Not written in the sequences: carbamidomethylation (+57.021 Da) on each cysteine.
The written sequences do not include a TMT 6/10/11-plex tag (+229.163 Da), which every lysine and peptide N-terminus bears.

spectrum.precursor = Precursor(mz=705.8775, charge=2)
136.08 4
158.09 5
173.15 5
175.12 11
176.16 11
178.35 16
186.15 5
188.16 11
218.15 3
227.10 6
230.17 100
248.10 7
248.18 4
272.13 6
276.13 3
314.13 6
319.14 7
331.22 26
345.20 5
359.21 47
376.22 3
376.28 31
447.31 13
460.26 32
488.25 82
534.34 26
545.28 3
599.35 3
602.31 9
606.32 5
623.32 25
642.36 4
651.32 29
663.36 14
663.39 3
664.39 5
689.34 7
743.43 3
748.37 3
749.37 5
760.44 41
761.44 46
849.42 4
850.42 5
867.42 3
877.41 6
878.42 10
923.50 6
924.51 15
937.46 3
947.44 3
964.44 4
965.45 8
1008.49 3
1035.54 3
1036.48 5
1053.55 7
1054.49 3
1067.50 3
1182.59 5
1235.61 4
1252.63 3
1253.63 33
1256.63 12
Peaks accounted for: {"y1": 376.28, "y2": 447.31, "y3": 534.34, "y4": 663.39, "y5": 760.44, "y6": 923.50, "b1": 359.21, "b2": 488.25, "b3": 651.32, "b4": 748.37, "b5": 877.41, "b6": 964.44, "a1": 331.22, "a2": 460.26, "a3": 623.32, "a5": 849.42, "internal PE": 227.10, "internal PES": 314.13, "imm(Y)": 136.08, "cleaved tag": 230.17}
Match: EEYPESAK
Reliability: confident, 99%
Chemical formula: C57[13C]8H101N11[15N]2O21; Theoretical neutral mass: 1409.7444 Da; Share of listed intensity explained: 59%; Bonds covered: 7 of 7; Residues the ladder does not order: none

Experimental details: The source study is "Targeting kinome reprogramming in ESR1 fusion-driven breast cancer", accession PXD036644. Organisms in this study: Homo sapiens and Mus musculus. Sample conditions: material: patient-derived xenograft tumor; clinical group: ER-positive breast cancer; fraction: 05. Protein cleavage by trypsin. Instrument: LTQ Orbitrap; fragmentation: HCD.